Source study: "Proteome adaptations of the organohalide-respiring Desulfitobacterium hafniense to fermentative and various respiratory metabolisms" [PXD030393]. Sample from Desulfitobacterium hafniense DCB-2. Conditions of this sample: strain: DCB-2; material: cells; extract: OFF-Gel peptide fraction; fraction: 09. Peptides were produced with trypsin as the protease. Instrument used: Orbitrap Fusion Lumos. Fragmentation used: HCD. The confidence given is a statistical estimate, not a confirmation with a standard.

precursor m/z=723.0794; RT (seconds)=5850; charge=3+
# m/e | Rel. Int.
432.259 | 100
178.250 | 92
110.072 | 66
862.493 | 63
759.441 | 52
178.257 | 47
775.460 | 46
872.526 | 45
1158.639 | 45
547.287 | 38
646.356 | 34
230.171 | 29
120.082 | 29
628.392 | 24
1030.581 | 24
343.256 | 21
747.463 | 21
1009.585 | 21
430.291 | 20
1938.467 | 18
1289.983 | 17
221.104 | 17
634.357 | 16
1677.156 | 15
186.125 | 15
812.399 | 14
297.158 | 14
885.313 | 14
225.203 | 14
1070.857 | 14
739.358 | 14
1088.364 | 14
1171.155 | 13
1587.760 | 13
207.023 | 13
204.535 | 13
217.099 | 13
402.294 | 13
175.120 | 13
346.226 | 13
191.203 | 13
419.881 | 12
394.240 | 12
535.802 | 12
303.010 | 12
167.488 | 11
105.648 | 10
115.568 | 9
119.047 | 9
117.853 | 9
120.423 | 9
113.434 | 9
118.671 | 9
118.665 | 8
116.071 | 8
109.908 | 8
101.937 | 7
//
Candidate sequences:
* (tmt)-ISPTFSPAQHIIVN(deam)LSGR (secure)
Mods: a TMT 6/10/11-plex tag on the N-terminus and deamidation on N14
Elemental formula: C95[13C]4H160N25[15N]O28
Monoisotopic mass: 2166.2000 Da
Bonds covered: 13 of 17
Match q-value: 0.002
Species: Desulfitobacterium hafniense
Stretches of unproven order: P3-T4, P7-A8, L15-G17
Ion assignments: y1 at 175.120, y4 at 432.259, y5 at 547.287, y6 at 646.356, y7 at 759.441, y8 at 872.526, y9 at 1009.585, b1 at 343.256, b2 at 430.291, b4 at 628.392, b5 at 775.460, b6 at 862.493, b8 at 1030.581, b9 at 1158.639, a2 at 402.294, a5 at 747.463, PAQ internal at 297.158, H immonium at 110.072, F immonium at 120.082, cleaved tag at 230.171